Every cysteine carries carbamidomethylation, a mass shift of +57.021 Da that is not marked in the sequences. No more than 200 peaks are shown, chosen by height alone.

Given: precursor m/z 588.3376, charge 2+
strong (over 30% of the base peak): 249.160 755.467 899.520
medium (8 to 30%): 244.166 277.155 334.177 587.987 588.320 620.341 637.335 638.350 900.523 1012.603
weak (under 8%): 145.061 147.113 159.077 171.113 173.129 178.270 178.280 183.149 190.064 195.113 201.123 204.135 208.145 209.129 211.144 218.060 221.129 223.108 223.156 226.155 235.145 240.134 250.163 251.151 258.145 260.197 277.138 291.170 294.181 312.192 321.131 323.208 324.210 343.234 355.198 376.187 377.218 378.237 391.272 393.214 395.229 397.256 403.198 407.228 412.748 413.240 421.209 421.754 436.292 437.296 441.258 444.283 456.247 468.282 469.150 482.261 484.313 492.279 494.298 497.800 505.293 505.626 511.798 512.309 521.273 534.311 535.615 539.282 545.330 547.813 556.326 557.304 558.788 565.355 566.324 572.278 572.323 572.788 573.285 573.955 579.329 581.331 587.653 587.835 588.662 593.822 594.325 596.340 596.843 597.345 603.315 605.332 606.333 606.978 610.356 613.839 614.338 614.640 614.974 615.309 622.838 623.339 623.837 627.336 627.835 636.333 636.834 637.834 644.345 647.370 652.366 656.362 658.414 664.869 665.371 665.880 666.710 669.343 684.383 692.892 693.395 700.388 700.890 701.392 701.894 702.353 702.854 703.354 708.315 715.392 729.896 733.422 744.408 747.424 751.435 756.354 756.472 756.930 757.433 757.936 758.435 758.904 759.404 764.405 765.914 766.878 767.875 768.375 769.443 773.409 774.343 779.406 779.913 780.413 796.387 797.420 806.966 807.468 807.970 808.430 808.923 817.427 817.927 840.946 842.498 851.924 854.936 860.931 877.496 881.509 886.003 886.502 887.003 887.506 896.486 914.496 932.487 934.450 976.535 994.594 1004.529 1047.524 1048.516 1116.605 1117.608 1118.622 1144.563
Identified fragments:
- 145.061: int GS
- 147.113: y1
- 171.113: int LG
- 173.129: int TV-CO
- 183.149: int PI-CO
- 201.123: int TV
- 211.144: int PI
- 226.155: y2-H2O
- 240.134: int LGS-H2O
- 244.166: y2
- 249.160: a2
- 250.163: a2 13C
- 258.145: int LGS
- 277.155: b2
- 294.181: int PIT-H2O
- 312.192: int PIT
- 334.177: b3
- 343.234: y3
- 355.198: int LGSP
- 378.237: y7++
- 393.214: a4
- 403.198: b4-H2O
- 412.748: y8-H2O++
- 413.240: y8-NH3++
- 421.209: b4
- 421.754: y8++
- 441.258: y9-H2O++
- 444.283: y4
- 497.800: y10-H2O++
- 512.309: int PITTV
- 545.330: y5
- 579.329: precursor-H2O++
- 658.414: y6
- 755.467: y7
- 756.472: y7 13C
- 842.498: y8
- 881.509: y9-H2O
- 899.520: y9
- 900.523: y9 13C
- 914.496: b9-H2O
- 994.594: y10-H2O
- 1012.603: y10
Candidate peptides:
  YLGSPITTVPK - 99%
Theoretical neutral mass: 1174.6598 Da
Precursor error: +0.7 ppm
Bonds covered: 10 of 10
Neutral mass: 1174.661 Da
Order taken from the database: none

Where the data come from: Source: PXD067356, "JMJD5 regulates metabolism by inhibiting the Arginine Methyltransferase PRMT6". Organisms in this study: Homo sapiens and Mus musculus. The sample was digested using trypsin. MS instrument: Orbitrap Fusion Lumos | fragmentation: HCD.